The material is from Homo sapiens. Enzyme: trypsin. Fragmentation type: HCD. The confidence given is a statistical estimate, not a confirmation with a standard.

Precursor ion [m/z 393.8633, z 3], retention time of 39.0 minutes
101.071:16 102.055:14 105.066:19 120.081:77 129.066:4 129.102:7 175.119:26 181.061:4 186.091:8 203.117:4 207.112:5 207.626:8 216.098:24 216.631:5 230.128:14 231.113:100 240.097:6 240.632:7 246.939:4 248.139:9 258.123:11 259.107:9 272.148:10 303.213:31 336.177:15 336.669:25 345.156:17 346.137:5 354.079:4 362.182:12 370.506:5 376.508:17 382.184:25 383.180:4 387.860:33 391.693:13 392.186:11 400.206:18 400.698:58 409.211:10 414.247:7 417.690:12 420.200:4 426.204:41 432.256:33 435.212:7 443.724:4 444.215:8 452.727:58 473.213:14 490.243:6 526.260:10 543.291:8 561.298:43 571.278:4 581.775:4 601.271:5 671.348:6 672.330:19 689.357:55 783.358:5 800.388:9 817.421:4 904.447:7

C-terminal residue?
R, arginine.

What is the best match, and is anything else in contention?
QFSQQEEKR (0.99)

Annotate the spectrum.
| m/z | ion |
|---|---|
| 120.081 | immonium F |
| 400.698 | y6-NH3++ |
| 452.727 | y7++ |
| 689.357 | y5+ |
| 561.298 | y4+ |
| 432.256 | y3+ |
| 387.860 | parent-H2O+++ |
| 303.213 | y2+ |
| 175.119 | y1+ |
| 336.669 | y5-NH3++ |
| 216.098 | int SQ |
| 672.330 | y5-NH3+ |
| 400.206 | y6-H2O++ |
| 345.156 | b3-H2O+ |
| 101.071 | a1+ |
| 336.177 | y5-H2O++ |
| 473.213 | b4-H2O+ |
| 102.055 | immonium E |
| 258.123 | b2-H2O+ |
| 272.148 | y4-H2O++ |
| 409.211 | y6++ |
| 526.260 | y8++ |
| 259.107 | b2-NH3+ |
| 800.388 | y6-NH3+ |
| 248.139 | a2+ |
| 207.626 | y3-H2O++ |
| 543.291 | y4-H2O+ |
| 444.215 | y7-NH3++ |
| 904.447 | y7+ |
| 414.247 | y3-H2O+ |
| 671.348 | y5-H2O+ |
| 346.137 | b3-NH3+ |
| 601.271 | b5-H2O+ |
| 216.631 | y3++ |
| 443.724 | y7-H2O++ |
| 817.421 | y6+ |

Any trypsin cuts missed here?
Uncut after K8; total 1.

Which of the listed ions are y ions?
y1, y2, y3, y4, y5, y6, y7 and y8.

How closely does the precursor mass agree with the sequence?
By calculation the m/z is 393.8633, which means an error of +0.1 ppm.

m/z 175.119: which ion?
The ion y1+ gives the peak at m/z 175.119; it corresponds to the last residue (R), charge 1+.